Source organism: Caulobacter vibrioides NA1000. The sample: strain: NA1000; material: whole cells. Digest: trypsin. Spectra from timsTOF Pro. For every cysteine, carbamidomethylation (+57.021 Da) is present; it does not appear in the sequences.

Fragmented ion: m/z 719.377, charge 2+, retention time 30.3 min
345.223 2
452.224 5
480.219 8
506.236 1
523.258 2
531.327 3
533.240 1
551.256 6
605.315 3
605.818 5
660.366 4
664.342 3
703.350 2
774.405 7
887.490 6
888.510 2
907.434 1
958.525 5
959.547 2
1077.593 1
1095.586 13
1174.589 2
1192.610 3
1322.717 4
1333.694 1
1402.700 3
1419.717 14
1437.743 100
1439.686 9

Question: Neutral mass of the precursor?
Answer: 1436.739 Da, the result of (m/z minus 1.00728) times 2.

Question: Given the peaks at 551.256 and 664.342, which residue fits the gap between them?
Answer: A difference of 113.086 is observed; it matches leucine or isoleucine (L/I), residue mass 113.084.

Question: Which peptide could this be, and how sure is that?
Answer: {"DLNHALNESVAVR": "high, 99%"}

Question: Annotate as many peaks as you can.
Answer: 1437.743 (prec) | 1095.586 (y10) | 480.219 (b4) | 774.405 (y7) | 551.256 (b5) | 887.490 (y8) | 605.818 (y11 2+ 13C) | 452.224 (a4) | 958.525 (y9) | 660.366 (y6) | 1322.717 (y12) | 605.315 (y11 2+) | 531.327 (y5) | 664.342 (b6) | 1192.610 (y11-NH3) | 345.223 (y3) | 523.258 (a5) | 907.434 (b8) | 533.240 (b5-H2O) | 1077.593 (y10-H2O)

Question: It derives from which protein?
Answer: TonB-dependent receptor (CCNA_00028, A0A0H3C5S7), residues 207 to 219.